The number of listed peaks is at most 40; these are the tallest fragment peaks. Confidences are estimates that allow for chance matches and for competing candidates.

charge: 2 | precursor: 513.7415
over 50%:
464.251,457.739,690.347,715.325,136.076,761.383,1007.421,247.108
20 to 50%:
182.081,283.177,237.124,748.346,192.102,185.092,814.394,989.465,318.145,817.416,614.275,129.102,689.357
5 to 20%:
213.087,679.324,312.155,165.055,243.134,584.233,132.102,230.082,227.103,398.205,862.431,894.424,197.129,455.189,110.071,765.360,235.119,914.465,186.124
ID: DPVTSEHEL, probability 0.99
Molecular formula: C43H67N11O18
Calculated monoisotopic mass: 1025.4666 Da
Explained intensity: 22%
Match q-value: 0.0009
Protein match: Programmed cell death 1 ligand 1 (CD274, Q9NZQ7)
Location: 145-153
Neutral mass: 1025.468 Da
Marked peaks: Imm-H at 110.071, y1 at 132.102, a2 at 185.092, b2 at 213.087, y2-H2O at 243.134, b3 at 312.155, y3 at 398.205, internal TSEH at 455.189, y5 at 614.275, y6 at 715.325, y7 at 814.394
Likely co-fragmented peptide: YTAPEPGKY (2+, m/z 513.25): y1 at 182.081, y4 at 464.251, y6 at 690.347, y7 at 761.383, y8 at 862.431

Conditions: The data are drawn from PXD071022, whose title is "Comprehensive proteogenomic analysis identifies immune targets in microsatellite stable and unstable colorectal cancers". Taxonomy: Homo sapiens. Experimental condition: material: primary tumor tissue (rectum); clinical group: rectum adenocarcinoma; extract: HLA class I peptides (W6/32 immunoprecipitation). No protease was used to prepare these peptides. Measurements were performed with Orbitrap Ascend as the instrument.